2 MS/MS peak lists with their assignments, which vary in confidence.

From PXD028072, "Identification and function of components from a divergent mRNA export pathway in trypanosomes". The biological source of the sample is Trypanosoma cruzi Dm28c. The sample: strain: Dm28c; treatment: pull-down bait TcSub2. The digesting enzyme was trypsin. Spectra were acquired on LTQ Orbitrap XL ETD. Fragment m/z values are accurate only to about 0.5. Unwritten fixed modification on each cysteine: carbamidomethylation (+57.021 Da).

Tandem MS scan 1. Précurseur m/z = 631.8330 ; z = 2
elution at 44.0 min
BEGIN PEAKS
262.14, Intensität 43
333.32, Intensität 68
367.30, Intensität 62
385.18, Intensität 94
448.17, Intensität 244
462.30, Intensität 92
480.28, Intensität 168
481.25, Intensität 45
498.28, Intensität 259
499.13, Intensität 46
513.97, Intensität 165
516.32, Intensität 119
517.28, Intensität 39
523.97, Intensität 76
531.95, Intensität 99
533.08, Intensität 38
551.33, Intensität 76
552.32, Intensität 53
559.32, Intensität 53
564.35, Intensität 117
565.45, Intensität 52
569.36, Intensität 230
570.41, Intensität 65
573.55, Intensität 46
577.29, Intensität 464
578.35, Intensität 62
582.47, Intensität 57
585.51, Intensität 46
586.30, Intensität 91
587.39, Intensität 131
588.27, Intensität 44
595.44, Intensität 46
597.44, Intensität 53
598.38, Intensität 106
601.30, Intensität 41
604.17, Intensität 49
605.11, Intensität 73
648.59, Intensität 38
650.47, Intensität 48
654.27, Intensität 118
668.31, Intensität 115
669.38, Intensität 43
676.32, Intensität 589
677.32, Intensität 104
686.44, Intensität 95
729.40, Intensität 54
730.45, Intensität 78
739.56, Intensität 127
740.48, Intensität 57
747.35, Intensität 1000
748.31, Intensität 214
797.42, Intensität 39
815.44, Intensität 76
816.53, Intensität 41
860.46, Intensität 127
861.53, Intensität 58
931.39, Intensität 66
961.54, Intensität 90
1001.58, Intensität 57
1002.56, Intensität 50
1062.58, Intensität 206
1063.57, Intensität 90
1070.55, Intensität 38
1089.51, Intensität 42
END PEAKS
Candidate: SITTLAVEDASR (tentative) or SITTIAVEDASR (tentative)
Mass alone cannot separate the I and L versions.
Peaks accounted for for the first candidate: 262.14 y_2+, 333.32 y_3+, 385.18 b_4-H2O+, 448.17 y_4+, 498.28 b_5-H2O+, 499.13 b_5-H2O+ M+1, 516.32 b_5+, 517.28 b_5+ M+1, 531.95 y_10++, 569.36 b_6-H2O+, 570.41 b_6-H2O+ M+1, 577.29 y_5+, 578.35 y_5+ M+1, 587.39 b_6+, 588.27 b_6+ M+1, 676.32 y_6+, 677.32 y_6+ M+1, 686.44 b_7+, 729.40 y_7-H2O+, 730.45 y_7-NH3+, 747.35 y_7+, 748.31 y_7+ M+1, 797.42 b_8-H2O+, 815.44 b_8+, 816.53 b_8+ M+1, 860.46 y_8+, 861.53 y_8+ M+1, 961.54 y_9+, 1001.58 b_10+, 1062.58 y_10+, 1063.57 y_10+ M+1, 1070.55 b_11-H2O+

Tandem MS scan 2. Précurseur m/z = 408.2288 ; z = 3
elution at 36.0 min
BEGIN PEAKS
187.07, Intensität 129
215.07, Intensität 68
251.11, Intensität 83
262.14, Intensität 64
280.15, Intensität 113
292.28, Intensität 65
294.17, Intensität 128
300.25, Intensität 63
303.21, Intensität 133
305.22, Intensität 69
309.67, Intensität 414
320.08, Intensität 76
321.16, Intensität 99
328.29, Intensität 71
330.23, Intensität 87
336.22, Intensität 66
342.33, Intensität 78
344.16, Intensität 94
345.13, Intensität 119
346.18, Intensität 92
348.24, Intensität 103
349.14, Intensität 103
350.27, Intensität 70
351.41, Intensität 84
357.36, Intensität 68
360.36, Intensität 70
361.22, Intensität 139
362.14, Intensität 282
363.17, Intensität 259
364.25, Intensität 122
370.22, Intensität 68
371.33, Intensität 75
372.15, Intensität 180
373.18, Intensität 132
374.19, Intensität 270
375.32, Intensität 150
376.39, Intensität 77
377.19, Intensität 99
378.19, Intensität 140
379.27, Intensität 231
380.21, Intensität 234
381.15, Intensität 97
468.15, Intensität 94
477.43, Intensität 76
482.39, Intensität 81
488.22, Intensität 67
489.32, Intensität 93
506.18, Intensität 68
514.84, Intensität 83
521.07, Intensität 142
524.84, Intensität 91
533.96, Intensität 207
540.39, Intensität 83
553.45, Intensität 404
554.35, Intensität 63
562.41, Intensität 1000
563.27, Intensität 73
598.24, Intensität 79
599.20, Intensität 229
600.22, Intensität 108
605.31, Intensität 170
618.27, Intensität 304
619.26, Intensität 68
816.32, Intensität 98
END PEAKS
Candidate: VGIHPTPFQAR (firm)
Peaks accounted for: 303.21 b_6++, 309.67 y_5++, 360.36 y_6++, 374.19 y_3+, 477.43 y_8++, 489.32 b_9++, 521.07 y_4+, 524.84 b_10++ or y_9-H2O++, 533.96 y_9++, 553.45 y_10-H2O++, 562.41 y_10++, 605.31 b_6+, 618.27 y_5+, 619.26 y_5+ M+1, 816.32 y_7+